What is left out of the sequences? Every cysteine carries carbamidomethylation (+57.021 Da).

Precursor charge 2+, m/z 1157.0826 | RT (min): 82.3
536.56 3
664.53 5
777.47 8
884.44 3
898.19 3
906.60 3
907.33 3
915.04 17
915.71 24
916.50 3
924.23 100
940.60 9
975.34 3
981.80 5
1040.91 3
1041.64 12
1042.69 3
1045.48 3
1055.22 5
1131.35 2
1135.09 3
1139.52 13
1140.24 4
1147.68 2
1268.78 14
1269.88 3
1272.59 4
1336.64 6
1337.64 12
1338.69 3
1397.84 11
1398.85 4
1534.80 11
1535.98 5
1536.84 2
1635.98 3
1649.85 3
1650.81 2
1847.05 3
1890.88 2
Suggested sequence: GFFDPNTHENLTYLQLLER[Label:13C(6)], probability 0.99
Mods: a heavy SILAC label on R19; Theoretical neutral mass: 2312.1533 Da; Bonds covered: 13 of 18; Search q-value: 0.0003; Precursor neutral mass: 2312.151 Da; Order taken from the database: G1-F2, P5-N6, N10-L11, L17-R19
Identified fragments: 924.23 y15^2, 915.04 y15-18^2, 1268.78 y10, 1041.64 y8, 1397.84 y11, 1534.80 y12, 940.60 y7, 777.47 y6, 664.53 y5, 1535.98 y12 13C, 981.80 y16^2, 1055.22 y17^2, 1398.85 y11 13C, 1272.59 b11, 1649.85 b14, 1635.98 y13, 1269.88 y10 13C, 1042.69 y8 13C, 1045.48 b9, 536.56 y4, 1847.05 y15, 1890.88 b16, 1650.81 b14 13C

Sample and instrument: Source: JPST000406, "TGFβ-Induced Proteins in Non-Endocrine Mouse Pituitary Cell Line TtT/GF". In terms of species, the sample is from Mus musculus. Experimental condition: strain: TtT/GF; material: cultured cells; silac mix: vehicle (light) and SB431542 TGFβ receptor I inhibitor (heavy); fraction: fraction 4. Digestion protease: trypsin. Measured on LTQ Orbitrap. Fragments were measured at unit resolution, so match them within 0.5 m/z.